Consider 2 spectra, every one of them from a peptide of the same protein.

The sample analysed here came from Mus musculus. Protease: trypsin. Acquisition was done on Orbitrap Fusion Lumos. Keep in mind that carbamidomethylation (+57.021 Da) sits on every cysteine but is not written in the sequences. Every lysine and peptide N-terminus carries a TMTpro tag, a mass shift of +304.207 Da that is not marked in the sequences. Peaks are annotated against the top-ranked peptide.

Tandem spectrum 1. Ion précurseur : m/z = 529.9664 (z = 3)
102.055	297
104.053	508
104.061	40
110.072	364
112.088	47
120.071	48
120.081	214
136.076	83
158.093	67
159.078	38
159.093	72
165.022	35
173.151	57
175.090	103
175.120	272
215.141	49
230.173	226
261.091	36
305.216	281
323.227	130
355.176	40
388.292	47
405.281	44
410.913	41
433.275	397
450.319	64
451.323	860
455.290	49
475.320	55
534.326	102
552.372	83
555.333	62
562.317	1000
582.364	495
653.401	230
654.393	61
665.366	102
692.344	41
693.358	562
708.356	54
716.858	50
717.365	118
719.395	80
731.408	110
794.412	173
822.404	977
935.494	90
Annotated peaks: {"451.323": "y1", "582.364": "y2", "653.401": "y3", "433.275": "b1", "562.317": "b2", "693.358": "b3", "822.404": "b4", "935.494": "b5", "405.281": "a1", "534.326": "a2", "665.366": "a3", "794.412": "a4", "261.091": "int. EM", "102.055": "imm(E)", "104.053": "imm(M)", "305.216": "cleaved tag"}
Best candidate: QEMELAMK (prob. 99%)

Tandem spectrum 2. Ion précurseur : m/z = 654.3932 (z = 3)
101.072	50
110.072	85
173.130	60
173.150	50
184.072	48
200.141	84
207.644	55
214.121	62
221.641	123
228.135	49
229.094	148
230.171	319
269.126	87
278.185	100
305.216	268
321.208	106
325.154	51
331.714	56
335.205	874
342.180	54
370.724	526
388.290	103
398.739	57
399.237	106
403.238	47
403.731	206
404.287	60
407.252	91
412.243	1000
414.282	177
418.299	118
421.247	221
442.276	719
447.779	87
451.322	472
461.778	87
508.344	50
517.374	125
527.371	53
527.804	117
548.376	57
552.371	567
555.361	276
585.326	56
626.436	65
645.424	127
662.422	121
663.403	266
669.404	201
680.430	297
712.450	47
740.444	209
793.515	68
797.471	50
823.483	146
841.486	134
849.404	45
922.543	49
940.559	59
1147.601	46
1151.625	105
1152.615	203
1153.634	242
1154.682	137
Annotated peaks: {"451.322": "y1", "552.371": "y2", "680.430": "y3", "793.515": "y4", "442.276": "b1", "221.641": "b1++", "555.361": "b2", "278.185": "b2++", "669.404": "b3", "335.205": "b3++", "740.444": "b4", "370.724": "b4++", "841.486": "b5", "421.247": "b5++", "940.559": "b6", "527.804": "b7++", "662.422": "y3-H2O", "663.403": "y3-NH3", "331.714": "y3-H2O++", "823.483": "b5-H2O", "412.243": "b5-H2O++", "922.543": "b6-H2O", "461.778": "b6-H2O++", "1151.625": "b8-NH3", "414.282": "a1", "712.450": "a4", "200.141": "int. LN-CO", "214.121": "int. VN", "228.135": "int. LN", "229.094": "int. NN", "342.180": "int. NNL", "101.072": "imm(Q)", "110.072": "imm(H)", "305.216": "cleaved tag"}
Best candidate: HLNATVNNLQTK (prob. 90%)

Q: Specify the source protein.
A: Protein RUFY3 (Rufy3, Q9D394).

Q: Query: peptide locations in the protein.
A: HLNATVNNLQTK (273-284), QEMELAMK (371-378).

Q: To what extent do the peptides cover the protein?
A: 20 out of 469 residues (4%).